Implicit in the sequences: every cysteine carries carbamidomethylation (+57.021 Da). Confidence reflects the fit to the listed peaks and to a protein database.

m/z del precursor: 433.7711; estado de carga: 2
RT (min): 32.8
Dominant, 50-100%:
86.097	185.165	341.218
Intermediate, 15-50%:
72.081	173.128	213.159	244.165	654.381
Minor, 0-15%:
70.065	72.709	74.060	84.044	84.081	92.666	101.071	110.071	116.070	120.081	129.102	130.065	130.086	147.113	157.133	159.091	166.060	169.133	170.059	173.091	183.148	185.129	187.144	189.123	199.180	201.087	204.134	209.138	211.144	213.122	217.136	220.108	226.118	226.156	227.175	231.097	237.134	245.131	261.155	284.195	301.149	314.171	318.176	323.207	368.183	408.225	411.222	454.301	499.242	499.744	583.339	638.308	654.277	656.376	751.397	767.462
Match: VIAELPPK (99%)
Modifications: none; Elemental formula: C41H71N9O11; Calculated monoisotopic mass: 865.5273 Da; Bond coverage: 7 of 7; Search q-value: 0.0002; Order taken from the database: none
Peak labels:
147.113  y1
244.165  y2
341.218  y3
454.301  y4
583.339  y5
654.381  y6
767.462  y7
213.159  b2
284.195  b3
129.102  y1-18
130.086  y1-17
226.156  y2-18
323.207  y3-18
185.165  a2
157.133  int IA-28
173.091  int AE-28
183.148  int LP-28
185.129  int IA
201.087  int AE
211.144  int LP
314.171  int IAE
411.222  int AELP
70.065  imm. P
72.081  imm. V
84.044  imm. E-18
84.081  imm. K-17
86.097  imm. L/I

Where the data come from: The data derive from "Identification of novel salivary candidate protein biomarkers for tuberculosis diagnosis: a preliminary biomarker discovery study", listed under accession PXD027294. This sample is of Homo sapiens origin. Recorded for this sample: material: saliva. Digestion: trypsin. Fragmentation was carried out by HCD, with Q Exactive as the instrument.